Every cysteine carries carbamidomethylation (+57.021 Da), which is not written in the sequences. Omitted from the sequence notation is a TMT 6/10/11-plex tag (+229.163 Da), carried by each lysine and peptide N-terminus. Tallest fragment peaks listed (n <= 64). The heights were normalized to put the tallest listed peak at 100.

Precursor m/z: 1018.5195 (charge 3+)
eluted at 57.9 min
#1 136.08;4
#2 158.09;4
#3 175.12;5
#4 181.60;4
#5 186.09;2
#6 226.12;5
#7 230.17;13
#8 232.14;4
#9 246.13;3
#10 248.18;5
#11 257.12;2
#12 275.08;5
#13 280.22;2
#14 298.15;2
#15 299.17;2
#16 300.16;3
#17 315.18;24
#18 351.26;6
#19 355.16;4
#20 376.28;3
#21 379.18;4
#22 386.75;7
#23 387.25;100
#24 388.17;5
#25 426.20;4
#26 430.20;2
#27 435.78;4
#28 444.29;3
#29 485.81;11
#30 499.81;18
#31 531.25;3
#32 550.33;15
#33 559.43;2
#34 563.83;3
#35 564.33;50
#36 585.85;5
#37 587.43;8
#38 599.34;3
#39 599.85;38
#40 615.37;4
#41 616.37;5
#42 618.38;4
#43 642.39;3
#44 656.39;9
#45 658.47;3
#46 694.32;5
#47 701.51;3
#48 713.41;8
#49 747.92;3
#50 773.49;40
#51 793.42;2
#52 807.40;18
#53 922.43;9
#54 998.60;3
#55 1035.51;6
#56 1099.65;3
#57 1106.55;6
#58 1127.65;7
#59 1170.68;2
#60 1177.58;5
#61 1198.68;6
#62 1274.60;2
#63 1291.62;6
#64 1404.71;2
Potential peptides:
- KADPQEAINCLNAAIDIYTDM(ox)GR [confident, 99%]
Calculated monoisotopic mass: 3052.5364 Da; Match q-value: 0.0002; Source protein: Beta-soluble NSF attachment protein (Napb, P85969); Residues: 94-116; Neutral mass: 3052.537 Da
Labelled peaks:
b3^2: 387.25
b6^2: 564.33
b3: 773.49
b7^2: 599.85
y3-64: 315.18
b5^2: 499.81
y7-64: 807.40
cleaved tag: 230.17
b8^2: 656.39
y8-64: 922.43
b9^2: 713.41
b1: 587.43
b6: 1127.65
y10-64: 1106.55
y12-64: 1291.62
y9-64: 1035.51
b7: 1198.68
y1: 175.12
y11-64: 1177.58
internal PQ: 226.12
internal INC: 388.17
y6-64: 694.32
internal NC: 275.08
y2: 232.14
y3: 379.18
y1-17: 158.09
internal PQE: 355.16
Y immonium: 136.08
b4^2: 435.78
internal PQEA: 426.20
b2: 658.47
y5-64: 531.25
b5: 998.60
internal AID: 300.16
a6: 1099.65
internal NAA: 257.12
a1: 559.43
a7: 1170.68
y13-64: 1404.71
internal AIN: 299.17
internal NA: 186.09
y4-64: 430.20
b10^2: 793.42

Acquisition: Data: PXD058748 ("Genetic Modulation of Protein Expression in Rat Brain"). Taxonomy: Rattus norvegicus. The peptides result from digestion with trypsin. Note that the data were acquired on Orbitrap Fusion with HCD fragmentation.